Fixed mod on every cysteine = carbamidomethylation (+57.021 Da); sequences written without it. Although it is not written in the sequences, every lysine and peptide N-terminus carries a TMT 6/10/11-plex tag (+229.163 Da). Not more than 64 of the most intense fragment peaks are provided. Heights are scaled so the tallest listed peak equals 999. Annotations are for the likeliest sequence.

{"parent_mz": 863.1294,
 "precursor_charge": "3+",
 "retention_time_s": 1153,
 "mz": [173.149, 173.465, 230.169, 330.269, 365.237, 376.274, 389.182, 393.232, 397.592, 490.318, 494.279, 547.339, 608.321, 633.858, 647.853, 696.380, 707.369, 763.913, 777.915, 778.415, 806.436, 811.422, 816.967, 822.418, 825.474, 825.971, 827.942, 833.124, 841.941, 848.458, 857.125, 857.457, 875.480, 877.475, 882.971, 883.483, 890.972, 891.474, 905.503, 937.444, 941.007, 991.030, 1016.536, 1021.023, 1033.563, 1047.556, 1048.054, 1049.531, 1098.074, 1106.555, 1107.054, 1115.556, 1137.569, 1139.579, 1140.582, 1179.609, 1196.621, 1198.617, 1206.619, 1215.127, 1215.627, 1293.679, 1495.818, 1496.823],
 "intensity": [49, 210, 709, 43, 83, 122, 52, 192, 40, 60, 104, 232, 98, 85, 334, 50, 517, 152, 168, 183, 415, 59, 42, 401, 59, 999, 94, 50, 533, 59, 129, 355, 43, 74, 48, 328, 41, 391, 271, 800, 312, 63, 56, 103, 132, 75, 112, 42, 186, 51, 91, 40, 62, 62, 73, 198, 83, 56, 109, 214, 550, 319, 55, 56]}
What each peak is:
376.274: y1 +K
490.318: y2 +N
547.339: y3 +G
707.369: y4 +C
806.436: y5 +V
905.503: y6 +V
1033.563: y7 +Q
1196.621: y8 +Y
1293.679: y9 +P
825.971: y10²⁺ +K
883.483: y11²⁺ +D
1047.556: y14²⁺ +NVD
1098.074: y15²⁺ +T
393.232: b1 +Y
494.279: b2 +T
608.321: b3 +N
822.418: b5 +VD
937.444: b6 +D
647.853: b7²⁺ +K
696.380: b8²⁺ +P
777.915: b9²⁺ +Y
841.941: b10²⁺ +Q
891.474: b11²⁺ +V
941.007: b12²⁺ +V
1021.023: b13²⁺ +C
1049.531: b14²⁺ +G
1106.555: b15²⁺ +N
1016.536: y7-NH3
1179.609: y8-NH3
365.237: a1
857.125: parent-H2O³⁺
857.457: parent-NH3³⁺
389.182: PYQ internal
230.169: cleaved tag
778.415: b9²⁺+i
1048.054: y14²⁺+i
1107.054: b15²⁺+i
Assignment: YTNVDDKPYQVVCGNK
Posterior probability: 0.99
Chemical formula: C106[13C]12H186N25[15N]3O34S
Cleavages seen: 14 of 15
Organism: Chaetomium thermophilum
Observed mass: 2586.366 Da

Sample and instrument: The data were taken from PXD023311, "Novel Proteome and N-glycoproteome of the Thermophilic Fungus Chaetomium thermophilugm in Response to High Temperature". The analysed material came from Thermochaetoides thermophila. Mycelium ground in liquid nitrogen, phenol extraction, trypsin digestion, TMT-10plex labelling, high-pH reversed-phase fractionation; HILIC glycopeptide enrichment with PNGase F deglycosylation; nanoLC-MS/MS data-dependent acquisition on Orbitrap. Experimental condition: strain: CGMCC 3.17990; material: mycelium; medium: CCM medium; time: 3 days growth; temperature: 30, 50 and 55 °C mixed in one TMT set; fraction: 7. Enzymatic digestion was performed using trypsin. Precursors were fragmented using HCD; instrument: Q Exactive Plus.